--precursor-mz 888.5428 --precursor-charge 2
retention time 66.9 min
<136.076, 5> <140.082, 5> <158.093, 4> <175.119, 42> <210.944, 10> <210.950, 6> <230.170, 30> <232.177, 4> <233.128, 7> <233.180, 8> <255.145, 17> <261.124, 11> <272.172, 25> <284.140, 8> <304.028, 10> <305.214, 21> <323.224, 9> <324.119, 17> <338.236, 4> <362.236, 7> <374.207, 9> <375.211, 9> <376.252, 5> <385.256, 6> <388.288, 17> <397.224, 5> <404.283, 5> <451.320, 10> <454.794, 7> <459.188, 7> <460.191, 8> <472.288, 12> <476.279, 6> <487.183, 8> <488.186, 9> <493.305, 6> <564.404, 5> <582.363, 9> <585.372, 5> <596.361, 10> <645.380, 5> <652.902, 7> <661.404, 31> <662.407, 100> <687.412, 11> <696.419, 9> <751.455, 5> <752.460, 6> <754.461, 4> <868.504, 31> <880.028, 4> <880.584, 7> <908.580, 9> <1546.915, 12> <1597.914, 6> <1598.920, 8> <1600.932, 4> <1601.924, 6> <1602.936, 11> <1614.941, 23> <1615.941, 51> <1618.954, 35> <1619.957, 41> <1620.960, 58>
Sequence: (tmtpro)-GNK(tmtpro)PWISLPR, probability 0.99
PTMs: a TMTpro tag on the N-terminus and a TMTpro tag on K3; Calculated mass: 1775.0703 Da; Share of listed intensity explained: 27%; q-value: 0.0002; Measured neutral mass: 1775.071 Da
Assignments: y1-NH3 (158.093); y1 (175.119); y2-NH3 (255.145); y2 (272.172); tag ion (305.214); b1 (362.236); y3 (385.256); PWI internal (397.224); y4 (472.288); b2 (476.279); y5 (585.372); b5++ (596.361); b6++ (652.902); b7-H2O++ (687.412); b7++ (696.419); y7 (868.504); parent-NH3++ (880.028); a3 (880.584); b3 (908.580)

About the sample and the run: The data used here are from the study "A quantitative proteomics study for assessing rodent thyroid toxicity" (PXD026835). Organism(s): Rattus norvegicus. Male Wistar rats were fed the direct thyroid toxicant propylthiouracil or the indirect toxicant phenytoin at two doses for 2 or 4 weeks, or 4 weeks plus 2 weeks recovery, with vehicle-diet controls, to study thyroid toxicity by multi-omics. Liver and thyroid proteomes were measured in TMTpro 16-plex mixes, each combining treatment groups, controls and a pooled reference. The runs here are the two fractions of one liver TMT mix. Experimental condition: strain: Wistar (RjHan:WI), male; material: liver; fraction: 1. The peptides come from proteins digested with trypsin. Data were collected with HCD fragmentation on Q Exactive HF.